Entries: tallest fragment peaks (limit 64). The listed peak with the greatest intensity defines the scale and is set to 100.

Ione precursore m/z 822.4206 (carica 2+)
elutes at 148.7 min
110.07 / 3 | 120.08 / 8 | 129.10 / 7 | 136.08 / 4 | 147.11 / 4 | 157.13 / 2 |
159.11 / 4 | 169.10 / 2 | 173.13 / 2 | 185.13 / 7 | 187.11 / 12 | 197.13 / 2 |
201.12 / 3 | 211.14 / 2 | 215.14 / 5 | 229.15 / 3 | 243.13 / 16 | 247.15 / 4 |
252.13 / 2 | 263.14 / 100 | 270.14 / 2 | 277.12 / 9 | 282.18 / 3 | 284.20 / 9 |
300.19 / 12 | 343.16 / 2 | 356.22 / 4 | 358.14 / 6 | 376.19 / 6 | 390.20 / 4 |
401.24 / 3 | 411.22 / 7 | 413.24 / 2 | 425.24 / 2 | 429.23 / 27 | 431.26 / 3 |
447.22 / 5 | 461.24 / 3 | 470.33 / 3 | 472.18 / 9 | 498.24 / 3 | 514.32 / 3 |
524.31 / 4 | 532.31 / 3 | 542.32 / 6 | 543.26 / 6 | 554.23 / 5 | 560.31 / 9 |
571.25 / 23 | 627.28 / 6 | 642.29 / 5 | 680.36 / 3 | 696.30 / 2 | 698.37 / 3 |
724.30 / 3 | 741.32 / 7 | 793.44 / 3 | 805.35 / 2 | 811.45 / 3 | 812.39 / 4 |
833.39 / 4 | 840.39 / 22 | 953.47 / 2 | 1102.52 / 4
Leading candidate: SVIEIPTAPMENVPF
P(correct): 0.85
Precursor mass error: -0.6 ppm
Matched intensity: 64%
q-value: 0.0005
Protein match: Ankyrin-2 (ANK2, Q01484)
Species: Homo sapiens
Specificity: one end was not made by the enzyme
Peak assignments: y2 +PF (263.14), y7 (833.39), y10 +PTA (1102.52), b2 +SV (187.11), b3 +I (300.19), b4 +E (429.23), b5 +I (542.32), b8 +PTA (811.45), b2-H2O (169.10), b3-H2O (282.18), b4-H2O (411.22), b5-H2O (524.31), b8-H2O (793.44), a2 (159.11), a4 (401.24), a5 (514.32), internal VP (197.13), internal IP (211.14), internal IE-CO (215.14), internal IE (243.13), internal PTA-H2O (252.13), internal PTA (270.14), internal ENV (343.16), internal IEI (356.22), internal PME (358.14), internal PMEN (472.18), internal PTAPM (498.24), internal PMENV (571.25), internal PTAPME (627.28), immonium F (120.08)

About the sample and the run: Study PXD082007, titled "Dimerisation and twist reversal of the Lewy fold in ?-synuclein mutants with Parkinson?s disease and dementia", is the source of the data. The material is from Homo sapiens. Digestion protease: trypsin. Fragmentation: HCD.